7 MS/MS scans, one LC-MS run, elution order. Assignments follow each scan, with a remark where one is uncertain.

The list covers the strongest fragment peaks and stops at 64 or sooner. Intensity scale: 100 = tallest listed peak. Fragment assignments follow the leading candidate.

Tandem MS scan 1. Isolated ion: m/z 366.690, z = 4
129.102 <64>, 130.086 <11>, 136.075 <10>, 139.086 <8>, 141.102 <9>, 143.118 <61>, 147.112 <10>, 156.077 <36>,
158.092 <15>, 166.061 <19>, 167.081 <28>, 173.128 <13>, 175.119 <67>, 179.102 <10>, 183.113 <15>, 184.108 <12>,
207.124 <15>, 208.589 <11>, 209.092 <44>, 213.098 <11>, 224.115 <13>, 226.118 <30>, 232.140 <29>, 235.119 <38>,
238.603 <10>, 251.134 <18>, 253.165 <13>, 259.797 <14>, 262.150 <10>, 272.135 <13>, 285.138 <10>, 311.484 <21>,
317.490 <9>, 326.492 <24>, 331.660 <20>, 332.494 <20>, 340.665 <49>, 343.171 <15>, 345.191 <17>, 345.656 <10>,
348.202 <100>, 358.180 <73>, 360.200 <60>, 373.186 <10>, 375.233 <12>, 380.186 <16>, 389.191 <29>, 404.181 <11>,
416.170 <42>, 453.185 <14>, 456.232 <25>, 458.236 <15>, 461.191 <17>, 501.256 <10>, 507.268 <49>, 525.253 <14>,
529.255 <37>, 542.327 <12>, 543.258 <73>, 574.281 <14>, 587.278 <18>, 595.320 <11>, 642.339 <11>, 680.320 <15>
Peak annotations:
y1-NH3: 158.09
y1: 175.12
y7 3+: 259.80
y5 2+: 272.14
y6-H2O 2+: 331.66
y6 2+: 340.67
IPH internal: 348.20
y7-H2O 2+: 380.19
y7 2+: 389.19
y4: 456.23
b3: 461.19
y5-H2O: 525.25
y5: 543.26
b4: 574.28
y6: 680.32
Candidate peptides:
1) (+57.02)-SC(+57.02)RLIPHSGSHR: likely

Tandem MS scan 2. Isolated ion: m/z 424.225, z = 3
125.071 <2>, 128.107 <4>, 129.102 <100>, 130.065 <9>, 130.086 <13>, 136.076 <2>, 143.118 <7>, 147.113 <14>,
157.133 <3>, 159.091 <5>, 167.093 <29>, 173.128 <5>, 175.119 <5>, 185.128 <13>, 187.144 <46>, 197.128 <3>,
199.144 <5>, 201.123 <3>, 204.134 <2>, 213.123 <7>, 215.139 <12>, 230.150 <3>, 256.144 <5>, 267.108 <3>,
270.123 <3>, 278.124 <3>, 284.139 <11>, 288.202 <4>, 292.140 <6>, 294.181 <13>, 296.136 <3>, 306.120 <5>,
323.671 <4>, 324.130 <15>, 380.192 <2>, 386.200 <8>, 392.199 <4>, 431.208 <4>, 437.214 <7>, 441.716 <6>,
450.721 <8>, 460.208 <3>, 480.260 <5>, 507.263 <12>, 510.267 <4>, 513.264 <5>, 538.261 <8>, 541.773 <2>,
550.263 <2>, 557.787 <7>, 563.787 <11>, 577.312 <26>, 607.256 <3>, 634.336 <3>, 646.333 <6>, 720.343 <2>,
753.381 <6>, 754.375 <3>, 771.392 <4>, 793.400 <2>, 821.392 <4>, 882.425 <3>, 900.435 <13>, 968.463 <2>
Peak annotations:
y1-H2O: 129.10
y1-NH3: 130.09
y1: 147.11
y2: 204.13
a2: 230.15
y6 2+: 323.67
y8-H2O 2+: 441.72
y8 2+: 450.72
y9 2+: 507.26
y6: 646.33
y8-H2O: 882.43
y8: 900.44
Candidate peptides:
1) KEIH(+15.99)TVPDMGK: unlikely
2) KEIHTVPDM(+15.99)GK: unlikely
The site of the modification is ambiguous.

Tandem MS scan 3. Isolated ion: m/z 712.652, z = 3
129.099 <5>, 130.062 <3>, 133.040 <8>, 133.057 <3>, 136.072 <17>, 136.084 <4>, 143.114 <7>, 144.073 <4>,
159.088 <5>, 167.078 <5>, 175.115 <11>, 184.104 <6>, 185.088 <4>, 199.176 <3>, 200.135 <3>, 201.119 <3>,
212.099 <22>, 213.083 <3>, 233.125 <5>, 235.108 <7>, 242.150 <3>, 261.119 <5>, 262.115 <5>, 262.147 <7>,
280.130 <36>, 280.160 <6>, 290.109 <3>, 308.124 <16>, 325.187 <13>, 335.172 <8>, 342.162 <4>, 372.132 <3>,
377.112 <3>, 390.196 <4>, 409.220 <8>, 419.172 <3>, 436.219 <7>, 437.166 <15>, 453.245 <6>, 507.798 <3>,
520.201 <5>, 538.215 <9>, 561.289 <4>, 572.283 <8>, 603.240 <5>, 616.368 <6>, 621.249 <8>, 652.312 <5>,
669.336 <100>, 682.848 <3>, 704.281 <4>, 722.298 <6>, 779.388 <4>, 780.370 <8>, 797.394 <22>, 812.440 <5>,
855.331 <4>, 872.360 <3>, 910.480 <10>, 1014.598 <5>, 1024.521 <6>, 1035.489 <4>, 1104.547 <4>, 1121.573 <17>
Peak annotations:
FS internal: 235.11
LQ internal: 242.15
a2: 280.13
b2: 308.12
PNL internal: 325.19
y5 2+: 335.17
C(+57.02)PN internal: 372.13
TDC(+57.02) internal: 377.11
y6-H2O 2+: 390.20
y3: 409.22
b3: 437.17
PNLQ internal: 453.25
b4-H2O: 520.20
b4: 538.22
y9 2+: 561.29
y4: 572.28
b5-H2O: 621.25
y5-NH3: 652.31
y5: 669.34
b6-H2O: 722.30
y6-H2O: 779.39
y6-NH3: 780.37
y6: 797.39
b7: 855.33
y7: 910.48
y8: 1024.52
y9-NH3: 1104.55
y9: 1121.57
Candidate peptides:
1) (+57.02)-SYETTTDC(+57.02)PNLQPYFSR: likely

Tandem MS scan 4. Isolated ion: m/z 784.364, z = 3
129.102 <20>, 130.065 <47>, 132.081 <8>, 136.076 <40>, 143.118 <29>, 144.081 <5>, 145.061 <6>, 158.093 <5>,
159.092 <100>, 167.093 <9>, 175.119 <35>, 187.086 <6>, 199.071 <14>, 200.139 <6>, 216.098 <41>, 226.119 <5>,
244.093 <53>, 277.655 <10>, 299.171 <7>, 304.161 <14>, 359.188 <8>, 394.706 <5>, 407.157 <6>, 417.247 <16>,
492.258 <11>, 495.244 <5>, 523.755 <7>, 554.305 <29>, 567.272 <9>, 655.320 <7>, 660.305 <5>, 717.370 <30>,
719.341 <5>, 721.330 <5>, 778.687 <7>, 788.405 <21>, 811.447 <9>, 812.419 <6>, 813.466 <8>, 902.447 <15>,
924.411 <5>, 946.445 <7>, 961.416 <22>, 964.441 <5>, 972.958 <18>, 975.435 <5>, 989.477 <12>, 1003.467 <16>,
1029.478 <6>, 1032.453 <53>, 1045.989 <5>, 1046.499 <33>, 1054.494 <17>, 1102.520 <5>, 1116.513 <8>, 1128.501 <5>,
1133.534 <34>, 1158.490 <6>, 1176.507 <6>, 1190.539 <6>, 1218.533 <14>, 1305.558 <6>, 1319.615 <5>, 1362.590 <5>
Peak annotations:
Y immonium: 136.08
SG internal: 145.06
y1-NH3: 158.09
W immonium: 159.09
y1: 175.12
a2: 216.10
b2: 244.09
y4 2+: 277.66
y2: 304.16
y5 2+: 359.19
y6 2+: 394.71
b3: 407.16
y3: 417.25
y8 2+: 495.24
y9 2+: 523.76
y4: 554.31
y10 2+: 567.27
b5: 660.31
y5: 717.37
precursor-NH3 3+: 778.69
y6: 788.41
y7: 902.45
b7: 961.42
y16-NH3 2+: 964.44
y16 2+: 972.96
y8: 989.48
y9-NH3: 1029.48
b8: 1032.45
y9: 1046.50
y17 2+: 1054.49
y10-NH3: 1116.51
y10: 1133.53
a9: 1190.54
b9: 1218.53
b10: 1305.56
y11: 1319.62
b11: 1362.59
Candidate peptides:
1) (+57.02)-GEYPRWDAWSGSNAYHIER: likely

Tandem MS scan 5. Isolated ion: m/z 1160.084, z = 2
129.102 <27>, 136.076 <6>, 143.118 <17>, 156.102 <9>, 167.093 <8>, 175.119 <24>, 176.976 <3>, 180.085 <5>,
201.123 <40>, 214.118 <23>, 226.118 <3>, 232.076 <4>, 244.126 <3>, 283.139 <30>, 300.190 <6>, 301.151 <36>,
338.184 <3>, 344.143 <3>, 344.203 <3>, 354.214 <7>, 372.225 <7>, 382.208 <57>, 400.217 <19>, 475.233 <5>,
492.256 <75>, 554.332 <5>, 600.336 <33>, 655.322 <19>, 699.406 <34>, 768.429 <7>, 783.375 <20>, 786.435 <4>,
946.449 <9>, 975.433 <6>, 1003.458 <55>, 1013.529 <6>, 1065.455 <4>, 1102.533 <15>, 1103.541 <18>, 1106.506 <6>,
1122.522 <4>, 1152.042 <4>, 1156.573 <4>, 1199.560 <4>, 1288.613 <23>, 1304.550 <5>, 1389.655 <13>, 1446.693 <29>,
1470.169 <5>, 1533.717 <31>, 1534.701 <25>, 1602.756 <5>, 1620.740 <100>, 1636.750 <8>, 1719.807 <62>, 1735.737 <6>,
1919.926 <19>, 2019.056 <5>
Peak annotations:
Y immonium: 136.08
y1: 175.12
SL internal: 201.12
a3: 244.13
y2: 338.18
y4-NH3: 475.23
y4: 492.26
b6: 600.34
y5: 655.32
b7: 699.41
b8-H2O: 768.43
y6: 783.38
b8: 786.44
y7: 946.45
y11: 1389.66
y12: 1446.69
y13: 1533.72
y14-H2O: 1602.76
y14: 1620.74
y15: 1719.81
Candidate peptides:
1) DVGSLKVSSGAW(+15.99)VAYQYPGYR: likely

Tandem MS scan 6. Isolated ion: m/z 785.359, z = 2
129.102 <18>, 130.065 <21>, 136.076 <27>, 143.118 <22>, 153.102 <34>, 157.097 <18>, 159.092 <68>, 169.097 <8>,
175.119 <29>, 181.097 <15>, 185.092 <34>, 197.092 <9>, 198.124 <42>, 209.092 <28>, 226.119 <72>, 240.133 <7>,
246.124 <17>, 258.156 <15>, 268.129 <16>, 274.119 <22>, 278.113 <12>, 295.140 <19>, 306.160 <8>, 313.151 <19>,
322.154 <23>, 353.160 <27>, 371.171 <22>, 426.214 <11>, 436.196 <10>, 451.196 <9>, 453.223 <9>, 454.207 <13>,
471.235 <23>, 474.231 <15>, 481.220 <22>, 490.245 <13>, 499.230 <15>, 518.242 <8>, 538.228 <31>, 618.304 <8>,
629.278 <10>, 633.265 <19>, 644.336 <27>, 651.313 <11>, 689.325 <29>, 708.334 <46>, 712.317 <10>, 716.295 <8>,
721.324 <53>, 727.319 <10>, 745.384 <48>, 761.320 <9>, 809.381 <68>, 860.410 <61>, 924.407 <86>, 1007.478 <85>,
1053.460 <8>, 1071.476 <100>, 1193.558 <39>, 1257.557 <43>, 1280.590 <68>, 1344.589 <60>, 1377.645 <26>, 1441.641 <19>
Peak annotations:
PS-CO internal: 157.10
W immonium: 159.09
y1: 175.12
PS internal: 185.09
a2: 198.12
b2: 226.12
SW-CO internal: 246.12
y2-CH4SO: 258.16
SW internal: 274.12
b3-H2O: 295.14
b3: 313.15
y2: 322.15
PSW-H2O internal: 353.16
PSW internal: 371.17
y3: 451.20
a4: 471.24
y4-CH4SO: 474.23
b4-H2O: 481.22
b4: 499.23
PSWF internal: 518.24
y4: 538.23
y10 2+: 629.28
PSWFD internal: 633.27
y6-CH4SO: 644.34
y5: 651.31
y12-CH4SO 2+: 689.33
y6: 708.33
y12-H2O 2+: 712.32
y12 2+: 721.32
y7-CH4SO: 745.38
b6: 761.32
y7: 809.38
y8-CH4SO: 860.41
y8: 924.41
y9-CH4SO: 1007.48
y9-H2O: 1053.46
y9: 1071.48
y10-CH4SO: 1193.56
y10: 1257.56
y11-CH4SO: 1280.59
y11: 1344.59
y12-CH4SO: 1377.65
y12: 1441.64
Candidate peptides:
1) (+57.02)-APSWFDTGLSEM(+15.99)R: likely

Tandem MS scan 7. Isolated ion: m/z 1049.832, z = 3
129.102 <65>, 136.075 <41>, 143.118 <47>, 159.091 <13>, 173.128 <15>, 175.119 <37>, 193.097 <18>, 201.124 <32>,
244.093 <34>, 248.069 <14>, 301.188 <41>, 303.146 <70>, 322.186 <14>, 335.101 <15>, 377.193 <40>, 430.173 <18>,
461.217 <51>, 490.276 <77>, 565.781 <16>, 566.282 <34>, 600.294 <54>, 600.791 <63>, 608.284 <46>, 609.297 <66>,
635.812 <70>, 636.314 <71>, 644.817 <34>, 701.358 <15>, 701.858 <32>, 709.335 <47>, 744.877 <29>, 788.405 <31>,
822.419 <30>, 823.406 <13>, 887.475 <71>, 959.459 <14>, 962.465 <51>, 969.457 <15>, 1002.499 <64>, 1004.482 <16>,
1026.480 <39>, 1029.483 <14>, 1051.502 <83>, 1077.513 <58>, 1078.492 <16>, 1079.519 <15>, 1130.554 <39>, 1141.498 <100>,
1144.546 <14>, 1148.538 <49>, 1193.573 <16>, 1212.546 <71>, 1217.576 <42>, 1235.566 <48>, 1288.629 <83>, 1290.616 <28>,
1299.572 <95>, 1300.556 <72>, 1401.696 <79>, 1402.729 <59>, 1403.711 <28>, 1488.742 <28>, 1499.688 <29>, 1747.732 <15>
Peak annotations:
y1-H2O: 129.10
Y immonium: 136.08
LS-CO internal: 173.13
a1: 193.10
LS internal: 201.12
DQ internal: 244.09
SC(+57.02) internal: 248.07
y3: 301.19
SC(+57.02)S internal: 335.10
b2: 377.19
y4: 461.22
b3: 490.28
b9 2+: 565.78
b10-H2O 2+: 600.29
b10-NH3 2+: 600.79
y5: 608.28
b10 2+: 609.30
b11-H2O 2+: 635.81
b11-NH3 2+: 636.31
b11 2+: 644.82
b12 2+: 701.36
y6: 709.34
b13 2+: 744.88
b6: 788.41
y7: 822.42
b7: 887.48
b17-H2O 2+: 959.46
y8: 969.46
b8: 1002.50
y9: 1026.48
b9: 1130.55
y10: 1141.50
y11-CH4SO: 1148.54
y11: 1212.55
b10: 1217.58
y12-CH4SO: 1235.57
b11: 1288.63
y12: 1299.57
b12: 1401.70
b13: 1488.74
y14: 1499.69
Candidate peptides:
1) (+57.02)-YRLPSNVDQSALSC(+57.02)SLSADGM(+15.99)LTFC(+57.02)GPK: possible

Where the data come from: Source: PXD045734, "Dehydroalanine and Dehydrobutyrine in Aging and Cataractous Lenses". Taxon: Homo sapiens. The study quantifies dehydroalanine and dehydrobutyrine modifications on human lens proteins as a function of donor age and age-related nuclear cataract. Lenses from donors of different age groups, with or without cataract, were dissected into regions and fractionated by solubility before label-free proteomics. Lens regions homogenized and split into water-soluble, urea-soluble and urea-insoluble fractions; reduced, alkylated, trypsin-digested, STAGE-tip cleaned; nanoLC C18 90-min gradient, Q Exactive Plus, data-dependent HCD MS/MS. Sample details: material: lens fiber cells; extract: urea-insoluble fraction; lens region: inner nucleus. The protease here was trypsin. Fragmentation | HCD.